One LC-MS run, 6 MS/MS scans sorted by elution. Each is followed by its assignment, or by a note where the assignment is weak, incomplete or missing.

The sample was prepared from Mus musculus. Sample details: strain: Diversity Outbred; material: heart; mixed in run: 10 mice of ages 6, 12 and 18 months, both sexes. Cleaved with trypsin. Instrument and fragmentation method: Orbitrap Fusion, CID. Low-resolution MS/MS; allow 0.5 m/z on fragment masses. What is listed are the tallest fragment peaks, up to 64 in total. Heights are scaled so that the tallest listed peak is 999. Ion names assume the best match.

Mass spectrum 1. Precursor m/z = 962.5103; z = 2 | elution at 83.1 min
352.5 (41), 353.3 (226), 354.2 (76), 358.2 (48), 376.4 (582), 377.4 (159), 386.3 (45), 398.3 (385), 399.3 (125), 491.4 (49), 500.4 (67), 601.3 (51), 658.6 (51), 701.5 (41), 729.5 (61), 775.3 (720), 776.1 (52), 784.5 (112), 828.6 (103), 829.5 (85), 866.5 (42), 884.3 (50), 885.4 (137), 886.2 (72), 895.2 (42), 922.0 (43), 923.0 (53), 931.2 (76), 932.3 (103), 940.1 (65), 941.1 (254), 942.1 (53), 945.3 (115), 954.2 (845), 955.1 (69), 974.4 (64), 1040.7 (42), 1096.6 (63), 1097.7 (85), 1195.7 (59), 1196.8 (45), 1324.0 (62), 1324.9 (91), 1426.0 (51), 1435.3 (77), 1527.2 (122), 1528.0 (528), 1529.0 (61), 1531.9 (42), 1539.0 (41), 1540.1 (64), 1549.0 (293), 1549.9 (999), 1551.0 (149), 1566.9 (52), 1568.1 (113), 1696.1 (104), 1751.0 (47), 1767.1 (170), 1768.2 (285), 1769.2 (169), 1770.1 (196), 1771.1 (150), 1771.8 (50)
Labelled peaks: y1 376.4; y1 isotope 377.4; b2 386.3; b3 500.4; b4 601.3; a6 701.5; b6 729.5; b7 828.6; b8 885.4; y7 1096.6; y8 1195.7; y8 isotope 1196.8; b13-17 1531.9; y12 1539.0; b13 1549.0
Candidates, best first:
1) (+229.16)-GVNTGAVGSYIYDK(+229.16), carrying a sodium ion in place of a proton (+21.982 Da) at an undetermined site (90%)

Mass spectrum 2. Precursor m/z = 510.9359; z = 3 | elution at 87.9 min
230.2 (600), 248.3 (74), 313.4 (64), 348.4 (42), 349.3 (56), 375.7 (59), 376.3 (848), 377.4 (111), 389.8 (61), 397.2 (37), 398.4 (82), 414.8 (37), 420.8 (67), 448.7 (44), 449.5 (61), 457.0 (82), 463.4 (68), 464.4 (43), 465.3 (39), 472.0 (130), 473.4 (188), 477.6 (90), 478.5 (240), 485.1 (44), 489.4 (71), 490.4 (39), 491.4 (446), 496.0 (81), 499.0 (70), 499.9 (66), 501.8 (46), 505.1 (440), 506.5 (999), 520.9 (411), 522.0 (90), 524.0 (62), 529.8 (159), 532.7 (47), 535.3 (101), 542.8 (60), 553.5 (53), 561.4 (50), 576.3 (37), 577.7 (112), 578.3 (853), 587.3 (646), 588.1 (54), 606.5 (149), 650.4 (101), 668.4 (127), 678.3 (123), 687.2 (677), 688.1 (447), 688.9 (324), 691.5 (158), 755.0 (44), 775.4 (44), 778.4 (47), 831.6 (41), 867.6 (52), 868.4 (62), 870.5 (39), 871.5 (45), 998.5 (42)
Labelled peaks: none
Candidates, best first: no reliable match

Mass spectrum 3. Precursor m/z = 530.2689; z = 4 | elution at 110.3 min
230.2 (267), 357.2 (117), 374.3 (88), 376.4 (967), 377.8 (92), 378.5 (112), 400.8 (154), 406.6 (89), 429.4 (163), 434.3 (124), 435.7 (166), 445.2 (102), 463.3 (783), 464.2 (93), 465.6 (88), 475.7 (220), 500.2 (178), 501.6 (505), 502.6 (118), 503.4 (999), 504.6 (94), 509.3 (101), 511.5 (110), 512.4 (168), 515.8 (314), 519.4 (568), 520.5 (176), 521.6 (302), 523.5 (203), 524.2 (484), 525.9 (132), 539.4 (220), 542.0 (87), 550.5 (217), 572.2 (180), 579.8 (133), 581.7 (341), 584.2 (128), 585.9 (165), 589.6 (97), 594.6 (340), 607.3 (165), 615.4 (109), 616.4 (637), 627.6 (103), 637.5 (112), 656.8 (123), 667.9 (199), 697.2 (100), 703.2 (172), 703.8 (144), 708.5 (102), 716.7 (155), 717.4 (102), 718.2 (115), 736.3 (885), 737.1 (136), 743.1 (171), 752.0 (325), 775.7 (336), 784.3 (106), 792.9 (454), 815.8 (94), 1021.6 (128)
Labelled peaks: none
Candidates, best first: no reliable match

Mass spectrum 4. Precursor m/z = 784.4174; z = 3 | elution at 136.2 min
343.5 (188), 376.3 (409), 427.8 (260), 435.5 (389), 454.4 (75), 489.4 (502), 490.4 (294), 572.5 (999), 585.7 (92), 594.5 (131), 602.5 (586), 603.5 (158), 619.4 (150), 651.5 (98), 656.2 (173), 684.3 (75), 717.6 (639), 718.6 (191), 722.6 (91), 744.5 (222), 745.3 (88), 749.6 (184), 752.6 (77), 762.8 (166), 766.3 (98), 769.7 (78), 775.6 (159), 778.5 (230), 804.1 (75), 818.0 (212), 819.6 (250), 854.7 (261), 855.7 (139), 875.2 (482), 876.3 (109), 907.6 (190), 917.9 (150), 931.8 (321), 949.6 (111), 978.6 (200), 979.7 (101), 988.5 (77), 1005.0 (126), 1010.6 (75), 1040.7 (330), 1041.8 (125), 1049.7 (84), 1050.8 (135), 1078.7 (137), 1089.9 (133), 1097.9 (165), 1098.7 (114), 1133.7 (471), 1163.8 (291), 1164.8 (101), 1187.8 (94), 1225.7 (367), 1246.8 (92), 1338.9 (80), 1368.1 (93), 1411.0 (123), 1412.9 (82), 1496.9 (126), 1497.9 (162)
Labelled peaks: b1 343.5; y1 376.3; y5^2 427.8; b5^2 454.4; y2 489.4; y8^2 594.5; y3 602.5; y3 isotope 603.5; y4 717.6; y4 isotope 718.6; b4 744.5; b4 isotope 745.3; b11^2 749.6; precursor-18^3 778.5; b12^2 818.0; y5 854.7; y5 isotope 855.7; b13^2 875.2; b5 907.6; b14^2 931.8; b6 978.6; b6 isotope 979.7; b15^2 988.5; y15^2 1005.0; y7 1040.7; y7 isotope 1041.8; b7 1049.7; y8 1187.8; b11 1497.9
Candidates, best first:
1) (+229.16)-LTWNYAAN(+0.98)FGEHDLLK(+229.16) (65%)
2) (+229.16)-LTWN(+0.98)YAANFGEHDLLK(+229.16) (25%)

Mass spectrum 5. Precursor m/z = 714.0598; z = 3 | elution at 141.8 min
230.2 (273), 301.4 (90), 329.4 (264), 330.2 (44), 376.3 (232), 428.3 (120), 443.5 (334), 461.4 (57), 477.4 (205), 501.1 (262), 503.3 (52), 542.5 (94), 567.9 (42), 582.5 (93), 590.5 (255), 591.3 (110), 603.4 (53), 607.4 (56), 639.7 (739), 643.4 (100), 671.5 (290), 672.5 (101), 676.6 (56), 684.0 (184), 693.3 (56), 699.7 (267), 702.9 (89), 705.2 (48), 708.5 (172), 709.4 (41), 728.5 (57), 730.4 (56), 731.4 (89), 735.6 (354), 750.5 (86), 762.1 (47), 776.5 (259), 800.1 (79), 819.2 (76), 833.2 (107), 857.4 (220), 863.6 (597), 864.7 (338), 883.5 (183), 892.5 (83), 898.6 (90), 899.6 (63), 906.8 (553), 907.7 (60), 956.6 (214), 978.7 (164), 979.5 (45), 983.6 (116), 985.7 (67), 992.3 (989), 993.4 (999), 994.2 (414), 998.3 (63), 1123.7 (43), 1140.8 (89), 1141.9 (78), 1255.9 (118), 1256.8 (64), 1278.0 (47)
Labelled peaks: a1 301.4; b1 329.4; y1 376.3; b2 428.3; y2 477.4; y6^2 501.1; b3 542.5; y3 590.5; y3 isotope 591.3; b9^2 639.7; b4 671.5; b4 isotope 672.5; precursor-18^3 708.5; y10^2 735.6; y4 750.5; y11^2 800.1; y12^2 857.4; y5 863.6; y5 isotope 864.7; b6 898.6; b6 isotope 899.6; y13^2 906.8; y6-17 983.6; b8-17 1123.7; b8 1140.8; b8 isotope 1141.9
Candidates, best first:
1) (+229.16)-VVNEINIEDLC(+57.02)LTK(+229.16) + a sodium ion in place of a proton (+21.982 Da) (site open) (90%)

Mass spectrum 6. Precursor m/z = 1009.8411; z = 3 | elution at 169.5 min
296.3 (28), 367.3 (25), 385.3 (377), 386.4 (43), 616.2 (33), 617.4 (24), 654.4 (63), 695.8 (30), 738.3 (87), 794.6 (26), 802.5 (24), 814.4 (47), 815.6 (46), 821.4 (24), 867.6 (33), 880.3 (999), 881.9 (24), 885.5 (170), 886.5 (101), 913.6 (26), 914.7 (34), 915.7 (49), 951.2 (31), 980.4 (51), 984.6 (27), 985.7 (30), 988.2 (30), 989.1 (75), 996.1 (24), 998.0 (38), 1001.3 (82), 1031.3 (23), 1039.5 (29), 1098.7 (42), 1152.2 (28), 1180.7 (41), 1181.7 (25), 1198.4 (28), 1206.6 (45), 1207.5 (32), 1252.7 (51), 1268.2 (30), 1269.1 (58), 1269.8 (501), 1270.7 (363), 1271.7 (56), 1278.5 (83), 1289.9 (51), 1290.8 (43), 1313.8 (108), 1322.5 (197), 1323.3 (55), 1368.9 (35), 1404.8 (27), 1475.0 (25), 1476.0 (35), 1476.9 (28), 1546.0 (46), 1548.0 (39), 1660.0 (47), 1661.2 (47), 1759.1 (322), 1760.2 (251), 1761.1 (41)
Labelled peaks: y4-18 367.3; y4 385.3; y4 isotope 386.4; b11^2 738.3; b5 802.5; b14^2 880.3; b6 915.7; b19-18^2 1098.7; y13 1269.8; y13 isotope 1270.7; b9 1289.9; b9 isotope 1290.8; b23^2 1322.5; y14 1368.9; b11 1475.0; b12 1546.0; b13 1660.0; b14 1759.1; b14 isotope 1760.2
Candidates, best first:
1) (+229.16)-C(+57.02)LGELIC(+57.02)TLNAANVPAGTEVVC(+57.02)APPTA (90%)
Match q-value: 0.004